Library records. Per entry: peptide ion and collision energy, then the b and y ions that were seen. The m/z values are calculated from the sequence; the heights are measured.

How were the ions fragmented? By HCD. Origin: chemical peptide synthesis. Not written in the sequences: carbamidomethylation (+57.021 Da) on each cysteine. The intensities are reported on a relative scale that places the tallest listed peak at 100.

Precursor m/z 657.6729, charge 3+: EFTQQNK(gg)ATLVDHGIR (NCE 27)
175.119 19 y1
241.645 27 y4++
277.118 28 b2
299.159 9 y5++
345.224 15 y3
348.693 17 y6++
405.235 12 y7++
455.759 23 y8++
482.283 55 y4
491.277 13 y9++
597.310 80 y5
612.346 25 y10++
669.368 60 y11++
696.379 67 y6
733.397 65 y12++
797.426 34 y13++
809.463 38 y7
847.950 100 y14++
910.510 58 y8
921.484 12 y15++
981.548 27 y9

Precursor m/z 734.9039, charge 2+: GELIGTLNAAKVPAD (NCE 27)
187.071 8 b2
205.082 2 y2
300.155 40 b3
302.135 100 y3
401.203 8 y4
413.239 7 b4
470.261 2 b5
529.298 7 y5
571.309 4 b6
585.330 4 y12++
600.335 7 y6
632.867 3 b13++
641.872 2 y13++
668.385 1 b14++
671.372 5 y7
684.393 3 b7
785.415 11 y8
869.473 3 b9
898.499 6 y9
940.510 4 b10
999.547 4 y10
1056.568 18 y11
1068.605 5 b11
1167.673 44 b12
1169.652 2 y12

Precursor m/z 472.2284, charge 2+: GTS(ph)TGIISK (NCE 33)
147.113 53 y1
159.076 34 b2
234.145 100 y2
309.695 2 y6++
326.075 5 b3
347.229 56 y3
460.313 18 y4
517.334 73 y5
618.382 89 y6
710.312 2 b7
785.380 14 y7

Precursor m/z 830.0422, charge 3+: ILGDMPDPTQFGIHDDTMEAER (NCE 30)
175.119 12 y1
227.175 24 b2
284.197 6 b3
375.199 8 y3
399.224 16 b4
504.241 2 y4
530.264 3 b5
552.225 6 y9++
627.317 2 b6
635.282 2 y5
637.278 3 y11++
710.812 6 y12++
736.329 13 y6
774.841 2 y13++
825.365 6 y14++
851.356 10 y7
873.891 100 y15++
931.405 10 y16++
966.383 15 y8
979.931 71 y17++
1045.451 16 y18++
1102.965 2 y19++
1103.442 32 y9
1131.476 22 y20++
1216.526 5 y10
1273.548 22 y11
1420.616 17 y12

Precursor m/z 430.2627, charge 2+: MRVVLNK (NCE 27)
147.113 47 y1
261.156 29 y2
288.149 12 b2
374.240 12 y3
387.217 6 b3
486.286 59 b4
572.377 12 y5
599.370 100 b5
713.413 76 b6

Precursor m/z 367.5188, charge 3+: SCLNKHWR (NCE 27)
175.119 36 y1
248.070 27 b2
249.632 20 y3++
313.680 12 y4++
361.198 57 y2
370.701 47 y5++
427.243 100 y6++
498.257 86 y3
507.259 68 y7++
626.352 25 y4
740.395 26 y5
853.479 1 y6

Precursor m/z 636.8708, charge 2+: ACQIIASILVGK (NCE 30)
147.113 19 y1
204.134 36 y2
232.075 65 b2
303.203 15 y3
360.134 68 b3
416.287 22 y4
473.218 31 b4
529.371 6 y5
586.302 8 b5
601.352 7 y11++
616.403 34 y6
687.440 64 y7
800.524 100 y8
913.608 53 y9
1041.667 48 y10

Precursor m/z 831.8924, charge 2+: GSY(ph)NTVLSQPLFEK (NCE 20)
147.113 7 y1
276.155 11 y2
388.090 5 b3
423.224 14 y3
502.133 11 b4
603.181 16 b5
633.361 60 y5
702.249 38 b6
759.866 4 y12++
761.419 17 y6
815.333 28 b7
848.451 69 y7
902.366 7 b8
961.535 100 y8
1030.424 21 b9
1060.604 23 y9
1161.651 11 y10
1240.561 6 b11
1275.694 4 y11
1387.629 5 b12
1516.672 1 b13

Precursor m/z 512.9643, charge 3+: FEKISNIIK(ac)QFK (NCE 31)
147.113 5 y1
277.118 6 b2
294.181 12 y2
296.676 3 y4++
353.218 10 y5++
360.190 4 b6++
405.213 12 b3
409.760 2 y6++
416.732 2 b7++
422.240 11 y3
518.297 8 b4
592.345 100 y4
605.329 5 b5
622.356 2 b10++
630.887 10 y10++
695.409 5 y11++
705.429 70 y5
719.372 37 b6
818.513 8 y6
832.456 24 b7
932.556 2 y7
945.540 2 b8
1019.588 4 y8
1132.672 3 y9

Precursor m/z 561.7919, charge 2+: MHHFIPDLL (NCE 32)
132.102 33 y1
245.186 29 y2
269.107 15 b2
333.663 6 b5++
382.189 4 b6++
406.166 50 b3
439.703 24 b7++
457.266 25 y4
553.234 69 b4
666.318 100 b5
878.398 55 b7
991.482 13 b8

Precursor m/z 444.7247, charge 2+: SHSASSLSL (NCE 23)
132.102 63 y1
219.134 100 y2
225.098 8 b2
312.130 3 b3
335.661 6 b7++
379.177 23 b8++
383.167 5 b4
470.199 7 b5
506.282 1 y5
557.231 20 b6
670.315 57 b7
757.348 56 b8

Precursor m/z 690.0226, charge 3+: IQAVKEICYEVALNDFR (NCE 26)
175.119 4 y1
242.150 44 b2
313.187 15 b3
322.187 20 y2
368.193 2 y6++
412.255 7 b4
417.727 4 y7++
437.214 7 y3
471.758 13 b8++
551.257 41 y4
553.289 11 b9++
617.810 54 b10++
664.341 59 y5
667.345 19 b11++
702.863 11 b12++
735.378 100 y6
782.477 9 b7
828.906 9 y13++
834.447 59 y7
878.440 11 y14++
913.959 67 y15++
942.508 15 b8
963.489 24 y8
977.988 11 y16++
1105.571 11 b9
1126.553 9 y9
1234.614 20 b10
1286.583 7 y10

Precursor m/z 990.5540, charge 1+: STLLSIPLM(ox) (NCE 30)
166.053 21 y1
279.137 11 y2
302.171 8 b3
376.190 100 y3
415.255 6 b4
489.274 7 y4
502.287 4 b5